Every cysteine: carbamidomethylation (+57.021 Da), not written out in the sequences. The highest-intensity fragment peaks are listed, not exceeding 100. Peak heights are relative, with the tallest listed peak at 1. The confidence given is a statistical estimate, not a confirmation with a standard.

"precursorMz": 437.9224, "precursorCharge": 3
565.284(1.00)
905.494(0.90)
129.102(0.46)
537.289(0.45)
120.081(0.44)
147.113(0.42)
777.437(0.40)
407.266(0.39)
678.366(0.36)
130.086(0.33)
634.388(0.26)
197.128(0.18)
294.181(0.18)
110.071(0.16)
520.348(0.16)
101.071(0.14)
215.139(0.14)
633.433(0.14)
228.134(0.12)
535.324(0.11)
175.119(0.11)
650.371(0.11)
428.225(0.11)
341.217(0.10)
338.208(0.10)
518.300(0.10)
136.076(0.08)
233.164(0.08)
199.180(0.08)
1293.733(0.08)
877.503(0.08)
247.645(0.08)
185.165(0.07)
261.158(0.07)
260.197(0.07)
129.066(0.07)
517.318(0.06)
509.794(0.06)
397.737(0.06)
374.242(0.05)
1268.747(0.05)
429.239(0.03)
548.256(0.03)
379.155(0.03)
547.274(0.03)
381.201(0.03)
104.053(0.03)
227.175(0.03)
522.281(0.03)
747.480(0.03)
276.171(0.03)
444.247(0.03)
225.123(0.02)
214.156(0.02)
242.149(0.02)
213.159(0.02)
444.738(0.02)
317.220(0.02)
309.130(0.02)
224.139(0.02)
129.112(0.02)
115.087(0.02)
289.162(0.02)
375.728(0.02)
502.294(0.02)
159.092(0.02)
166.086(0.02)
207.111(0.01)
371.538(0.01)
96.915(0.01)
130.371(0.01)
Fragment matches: 147.113 (y1+ +K), 294.181 (y2+ +F), 407.266 (y3+ +L), 535.324 (y4+ +Q), 634.388 (y5+ +V), 747.480 (y6+ +L), 374.242 (y6++), 428.225 (b3+ +[Carbamyl]-LRD), 565.284 (b4+ +H), 678.366 (b5+ +L), 777.437 (b6+ +V), 905.494 (b7+ +Q), 509.794 (b8++ +L), 130.086 (y1-NH3+), 276.171 (y2-H2O+), 518.300 (y4-NH3+), 547.274 (b4-H2O+), 548.256 (b4-NH3+), 444.247 (b7-H2O++), 444.738 (b7-NH3++), 129.102 (a1+), 537.289 (a4+), 650.371 (a5+), 877.503 (a7+), 185.165 (internal LV-CO), 213.159 (internal LV), 214.156 (internal QL-CO), 228.134 (internal VQ), 233.164 (internal LF-CO), 242.149 (internal QL), 261.158 (internal LF), 341.217 (internal LVQ), 522.281 (internal RDHL), 101.071 (immonium Q), 110.071 (immonium H), 120.081 (immonium F), 129.112 (immonium R)
Putative IDs:
1. [Carbamyl]-LRDHLVQLFK (very likely, 85%)
PTMs: carbamylation on the N-terminus
Chemical formula: C60H98N18O15
Calculated mass: 1310.7459 Da
Error: -0.4 ppm
Explained intensity: 80%
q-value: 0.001
Protein: Hypoxia up-regulated protein 1 (NEMVEDRAFT_v1g172038, A7SM46)
Position in protein: 277-286
Precursor neutral mass: 1310.745 Da
Residues the ladder does not order: L1-D3

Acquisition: The origin of the sample is Nematostella vectensis. Digestion enzyme: trypsin. Acquisition instrument: Q Exactive. Multiply charged fragments may be listed at their singly charged m/z, since the data were charge-deconvoluted.